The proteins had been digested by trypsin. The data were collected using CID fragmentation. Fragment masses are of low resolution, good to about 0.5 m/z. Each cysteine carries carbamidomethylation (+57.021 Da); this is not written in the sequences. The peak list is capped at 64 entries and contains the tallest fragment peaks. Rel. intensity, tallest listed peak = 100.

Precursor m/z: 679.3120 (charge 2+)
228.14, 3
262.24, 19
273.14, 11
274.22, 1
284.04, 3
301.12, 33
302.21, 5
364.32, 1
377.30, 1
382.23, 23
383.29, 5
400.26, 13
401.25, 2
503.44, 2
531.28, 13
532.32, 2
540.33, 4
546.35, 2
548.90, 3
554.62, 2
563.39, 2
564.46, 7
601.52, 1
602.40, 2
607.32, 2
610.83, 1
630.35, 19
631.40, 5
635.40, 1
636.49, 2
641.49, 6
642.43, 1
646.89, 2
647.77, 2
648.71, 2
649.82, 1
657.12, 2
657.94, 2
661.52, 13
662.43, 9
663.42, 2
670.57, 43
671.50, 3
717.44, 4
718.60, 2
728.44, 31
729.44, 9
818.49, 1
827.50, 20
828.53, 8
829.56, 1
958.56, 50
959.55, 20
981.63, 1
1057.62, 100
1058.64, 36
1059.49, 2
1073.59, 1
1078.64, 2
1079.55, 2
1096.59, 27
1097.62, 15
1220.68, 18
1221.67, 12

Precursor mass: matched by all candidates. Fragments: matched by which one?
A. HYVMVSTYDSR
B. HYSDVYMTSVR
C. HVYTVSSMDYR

A
Count of matched b and y ions: 20 for A, 8 for B and 6 for C.

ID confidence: secure
Peak assignments: 262.24 = y2; 273.14 = a2; 301.12 = b2; 377.30 = y3; 382.23 = b3-H2O; 400.26 = b3; 401.25 = b3 M+1; 503.44 = a4; 531.28 = b4; 532.32 = b4 M+1; 540.33 = y4; 548.90 = b9^2; 630.35 = b5; 631.40 = b5 M+1; 641.49 = y5; 642.43 = y5 M+1; 670.57 = prec-H2O^2; 717.44 = b6; 718.60 = b6 M+1; 728.44 = y6; 729.44 = y6 M+1; 818.49 = b7; 827.50 = y7; 828.53 = y7 M+1; 958.56 = y8; 959.55 = y8 M+1; 1057.62 = y9; 1058.64 = y9 M+1; 1078.64 = b9-H2O; 1096.59 = b9; 1097.62 = b9 M+1; 1220.68 = y10; 1221.67 = y10 M+1